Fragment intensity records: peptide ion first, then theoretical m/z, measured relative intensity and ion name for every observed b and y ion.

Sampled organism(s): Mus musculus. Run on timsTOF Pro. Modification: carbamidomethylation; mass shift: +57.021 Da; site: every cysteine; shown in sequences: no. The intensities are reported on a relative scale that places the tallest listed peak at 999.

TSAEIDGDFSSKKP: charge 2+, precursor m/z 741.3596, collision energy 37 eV
372.26 397 y3
389.17 999 b4
459.29 556 y4
502.25 500 b5
546.32 760 y5
617.28 601 b6
693.39 636 y6
789.33 659 b8
808.42 340 y7
865.44 386 y8
980.47 726 y9
1023.43 284 b10
1093.55 488 y10

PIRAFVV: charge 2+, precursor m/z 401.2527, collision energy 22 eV
367.25 249 b3
435.26 336 y4
438.28 222 b4
585.35 903 b5
591.36 240 y5
684.42 999 b6
704.45 240 y6

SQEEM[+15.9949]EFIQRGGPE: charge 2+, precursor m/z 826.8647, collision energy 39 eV
302.13 865 y3
345.14 237 b3
515.26 443 y5
621.22 237 b5
643.32 608 y6
750.26 577 b6
756.40 824 y7
897.33 587 b7
903.47 999 y8
1032.51 340 y9

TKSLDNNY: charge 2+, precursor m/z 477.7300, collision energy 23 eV
296.12 746 y2
410.17 633 y3
430.27 844 b4
525.19 999 y4
545.29 816 b5
659.34 886 b6
725.31 633 y6
773.38 971 b7
853.41 703 y7

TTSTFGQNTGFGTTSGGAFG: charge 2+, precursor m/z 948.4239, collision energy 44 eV
351.17 799 y4
391.18 536 b4
495.22 999 y6
538.25 418 b5
595.27 281 b6
596.27 218 y7
697.32 500 y8
723.33 890 b7
754.34 826 y9
837.37 363 b8
901.41 363 y10
938.42 454 b9
958.43 427 y11
995.44 563 b10
1059.47 663 y12

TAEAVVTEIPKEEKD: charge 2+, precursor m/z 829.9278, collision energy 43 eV
302.13 730 b3
373.17 673 b4
391.18 579 y3
472.24 518 b5
520.22 318 y4
571.31 208 b6
648.32 126 y5
672.36 265 b7
745.37 999 y6
801.40 339 b8
858.46 188 y7
914.48 285 b9
987.50 453 y8
1088.55 363 y9

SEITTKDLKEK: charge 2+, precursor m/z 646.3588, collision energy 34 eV
404.25 963 y3
517.33 799 y4
632.36 182 y5
760.46 999 y6
775.38 581 b7
861.50 926 y7
888.47 726 b8
962.55 672 y8
1075.64 400 y9

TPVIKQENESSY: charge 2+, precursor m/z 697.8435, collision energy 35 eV
298.18 999 b3
356.15 240 y3
411.26 906 b4
485.19 400 y4
667.41 306 b6
796.46 360 b7
910.50 266 b8
984.43 346 y8
1039.54 826 b9
1097.51 599 y9

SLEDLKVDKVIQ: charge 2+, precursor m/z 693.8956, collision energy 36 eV
330.17 395 b3
359.23 343 y3
445.19 677 b4
487.32 822 y4
558.28 520 b5
602.35 229 y5
686.37 728 b6
701.42 791 y6
785.44 458 b7
829.51 468 y7
900.47 500 b8
942.60 437 y8
1028.56 999 b9
1057.63 812 y9